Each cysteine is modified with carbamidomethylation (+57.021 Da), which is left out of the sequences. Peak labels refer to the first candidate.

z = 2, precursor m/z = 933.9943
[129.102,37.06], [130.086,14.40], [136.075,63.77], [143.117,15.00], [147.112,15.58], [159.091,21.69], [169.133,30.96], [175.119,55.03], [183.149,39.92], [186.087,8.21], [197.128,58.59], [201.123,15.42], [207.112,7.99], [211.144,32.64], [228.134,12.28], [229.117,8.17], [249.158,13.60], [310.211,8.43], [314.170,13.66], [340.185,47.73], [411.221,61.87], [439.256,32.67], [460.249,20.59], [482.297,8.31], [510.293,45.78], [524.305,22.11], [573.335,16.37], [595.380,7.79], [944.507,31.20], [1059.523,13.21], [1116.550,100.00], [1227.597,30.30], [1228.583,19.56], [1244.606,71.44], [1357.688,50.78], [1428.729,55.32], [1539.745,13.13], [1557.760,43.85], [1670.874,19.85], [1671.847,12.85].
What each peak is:
  169.133 a2
  175.119 y1
  183.149 internal PI-28
  186.087 internal QG
  197.128 b2
  201.123 internal DL-28
  211.144 internal PI
  229.117 internal DL
  310.211 b3
  314.170 internal IEA
  340.185 internal PIE
  411.221 internal PIEA
  439.256 b4
  460.249 y4
  482.297 a5
  510.293 b5
  524.305 internal PIEAI
  573.335 y5
  944.507 y8
  1059.523 y9
  1116.550 y10
  1227.597 y11-17
  1244.606 y11
  1357.688 y12
  1428.729 y13
  1539.745 y14-18
  1557.760 y14
  1670.874 y15
Assignment: VPIEAIQGDLEELGLDR
Certainty: very strong, 99%
Molecular formula: C81H135N21O29 | Taxon: Phaeodactylum tricornutum | Measured neutral mass: 1865.974 Da

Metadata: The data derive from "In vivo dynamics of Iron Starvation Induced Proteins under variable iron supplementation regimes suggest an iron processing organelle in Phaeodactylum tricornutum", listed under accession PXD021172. The sample originates from Phaeodactylum tricornutum. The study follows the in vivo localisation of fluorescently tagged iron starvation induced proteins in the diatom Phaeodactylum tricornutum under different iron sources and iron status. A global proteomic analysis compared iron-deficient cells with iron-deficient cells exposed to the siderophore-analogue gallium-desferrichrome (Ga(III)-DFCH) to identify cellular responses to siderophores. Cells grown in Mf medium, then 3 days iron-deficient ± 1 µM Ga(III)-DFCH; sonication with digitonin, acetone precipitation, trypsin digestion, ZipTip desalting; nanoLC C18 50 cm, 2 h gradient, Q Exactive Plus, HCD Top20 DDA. The sample: material: cells. Protein digestion was performed with trypsin. The mass spectrometer used for acquisition was Q Exactive Plus.